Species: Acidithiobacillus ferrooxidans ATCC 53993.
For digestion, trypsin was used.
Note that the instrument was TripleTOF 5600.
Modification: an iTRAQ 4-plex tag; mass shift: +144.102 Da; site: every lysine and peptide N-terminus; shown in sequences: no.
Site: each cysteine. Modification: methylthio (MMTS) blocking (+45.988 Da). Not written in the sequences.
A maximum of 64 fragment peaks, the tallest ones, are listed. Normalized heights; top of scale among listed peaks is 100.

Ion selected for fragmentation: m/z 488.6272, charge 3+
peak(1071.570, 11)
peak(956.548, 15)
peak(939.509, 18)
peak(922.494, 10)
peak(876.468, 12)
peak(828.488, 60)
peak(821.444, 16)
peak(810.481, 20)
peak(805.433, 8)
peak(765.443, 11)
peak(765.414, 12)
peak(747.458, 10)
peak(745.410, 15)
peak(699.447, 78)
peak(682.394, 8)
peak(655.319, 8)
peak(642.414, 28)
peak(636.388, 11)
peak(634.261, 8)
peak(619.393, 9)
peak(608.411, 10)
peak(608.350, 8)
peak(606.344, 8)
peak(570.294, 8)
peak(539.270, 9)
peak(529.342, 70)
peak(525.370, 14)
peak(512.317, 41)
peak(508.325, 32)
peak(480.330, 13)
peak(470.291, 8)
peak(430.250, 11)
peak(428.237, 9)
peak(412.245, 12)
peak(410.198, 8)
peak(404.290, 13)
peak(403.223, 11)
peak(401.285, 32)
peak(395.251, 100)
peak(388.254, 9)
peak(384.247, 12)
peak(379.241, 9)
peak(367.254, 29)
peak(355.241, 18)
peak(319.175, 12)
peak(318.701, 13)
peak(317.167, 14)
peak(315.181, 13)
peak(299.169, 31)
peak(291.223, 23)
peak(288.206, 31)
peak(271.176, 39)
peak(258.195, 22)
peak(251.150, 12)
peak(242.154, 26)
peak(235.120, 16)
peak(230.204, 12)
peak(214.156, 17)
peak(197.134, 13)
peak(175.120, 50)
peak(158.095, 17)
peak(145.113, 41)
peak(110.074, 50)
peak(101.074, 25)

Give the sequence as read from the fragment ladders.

In neutral form, the 3+ precursor at m/z 488.6272 has a mass of 1462.860 Da.

y ladder as read from the C-terminus, with water plus a proton (19.018) as the base:
y1 175.120: +156.102 = R
y2 288.206: +113.086 = L/I
y3 401.285: +113.079 = L/I
y4 529.342: +128.057 = Q
y6 699.447: +170.105 = a gap, perhaps A + V, or G + L/I
y7 828.488: +129.041 = E
y8 956.548: +128.060 = Q
Last y ion to whole peptide (MH+): 507.32 = unidentified residues

With a proton (1.007) as the starting point, the b ladder from the N-terminus reads:
b1 258.195: +257.188 = L/I with the terminal +144.10
b2 395.251: +137.056 = H
b4 636.388: +241.137 = a gap, perhaps L/I + Q
b5 765.443: +129.055 = E

The complement of y 956.548 lies 113.08 from b 395.251: L/I

From these steps alone: LHLQE<170.105>QLLR. Read L as L or I.

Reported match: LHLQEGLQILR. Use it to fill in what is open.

170.105 Da is GL, whose residues add up to 170.106.
The whole peptide comes to 1462.874 Da, against 1462.860 measured.

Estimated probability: 99%
Peak labels: 395.251 [b2] | 699.447 [y6] | 529.342 [y4] | 828.488 [y7] | 175.120 [y1] | 110.074 [imm(H)] | 512.317 [y4-17] | 271.176 [y2-17] | 401.285 [y3] | 288.206 [y2] | 299.169 [internal-GLQ] | 367.254 [a2] | 258.195 [b1] | 810.481 [y7-18] | 939.509 [y8-17] | 158.095 [y1-17] | 956.548 [y8] | 318.701 [b4^2] | 251.150 [internal-HL] | 636.388 [b4] | 403.223 [b6-17^2] | 765.443 [b5] | 805.433 [b6-17]